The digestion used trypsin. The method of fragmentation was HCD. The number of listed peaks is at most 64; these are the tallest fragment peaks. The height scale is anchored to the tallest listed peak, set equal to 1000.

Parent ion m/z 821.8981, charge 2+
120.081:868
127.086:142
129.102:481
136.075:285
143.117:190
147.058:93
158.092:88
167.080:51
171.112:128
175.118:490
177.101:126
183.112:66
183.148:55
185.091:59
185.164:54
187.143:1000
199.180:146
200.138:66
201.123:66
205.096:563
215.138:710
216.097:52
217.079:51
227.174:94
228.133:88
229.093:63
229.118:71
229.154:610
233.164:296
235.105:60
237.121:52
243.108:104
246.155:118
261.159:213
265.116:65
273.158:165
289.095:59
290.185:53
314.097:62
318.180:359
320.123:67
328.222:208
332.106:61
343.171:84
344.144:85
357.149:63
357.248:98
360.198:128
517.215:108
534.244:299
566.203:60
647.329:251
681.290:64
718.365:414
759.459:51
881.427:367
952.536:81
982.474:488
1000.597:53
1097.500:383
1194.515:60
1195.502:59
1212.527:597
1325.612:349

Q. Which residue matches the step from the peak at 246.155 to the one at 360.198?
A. The two peaks differ by 114.043; this matches asparagine (N), residue mass 114.043.

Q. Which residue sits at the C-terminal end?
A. R, arginine.

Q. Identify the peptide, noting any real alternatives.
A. FGILDDTYALC(pam)NAR - highly likely

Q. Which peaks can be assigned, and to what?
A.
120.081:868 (immonium F)
127.086:142 (n/a)
129.102:481 (n/a)
136.075:285 (immonium Y)
143.117:190 (int GI-28)
147.058:93 (n/a)
158.092:88 (y1-17)
167.080:51 (n/a)
171.112:128 (int GI)
175.118:490 (y1)
177.101:126 (a2)
183.112:66 (n/a)
183.148:55 (n/a)
185.091:59 (n/a)
185.164:54 (n/a)
187.143:1000 (n/a)
199.180:146 (int IL-28)
200.138:66 (n/a)
201.123:66 (int LD-28)
205.096:563 (b2)
215.138:710 (n/a)
216.097:52 (n/a)
217.079:51 (n/a)
227.174:94 (int IL)
228.133:88 (n/a)
229.093:63 (n/a)
229.118:71 (int LD)
229.154:610 (n/a)
233.164:296 (n/a)
235.105:60 (int YA)
237.121:52 (int TY-28)
243.108:104 (n/a)
246.155:118 (y2)
261.159:213 (n/a)
265.116:65 (int TY)
273.158:165 (n/a)
289.095:59 (int C(pam)N)
290.185:53 (a3)
314.097:62 (int DDT-18)
318.180:359 (b3)
320.123:67 (n/a)
328.222:208 (n/a)
332.106:61 (int DDT)
343.171:84 (y3-17)
344.144:85 (int LDD)
357.149:63 (n/a)
357.248:98 (n/a)
360.198:128 (y3)
517.215:108 (y4-17)
534.244:299 (y4)
566.203:60 (n/a)
647.329:251 (y5)
681.290:64 (n/a)
718.365:414 (y6)
759.459:51 (n/a)
881.427:367 (y7)
952.536:81 (n/a)
982.474:488 (y8)
1000.597:53 (n/a)
1097.500:383 (y9)
1194.515:60 (y10-18)
1195.502:59 (y10-17)
1212.527:597 (y10)
1325.612:349 (y11)

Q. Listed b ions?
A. b2 and b3.

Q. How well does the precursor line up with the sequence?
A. m/z calculated: 821.8983. Resulting error: -0.3 ppm.

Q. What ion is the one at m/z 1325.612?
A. The ion observed at m/z 1325.612 is y11. It represents the last 11 residues (LDDTYALCNAR), charge 1+.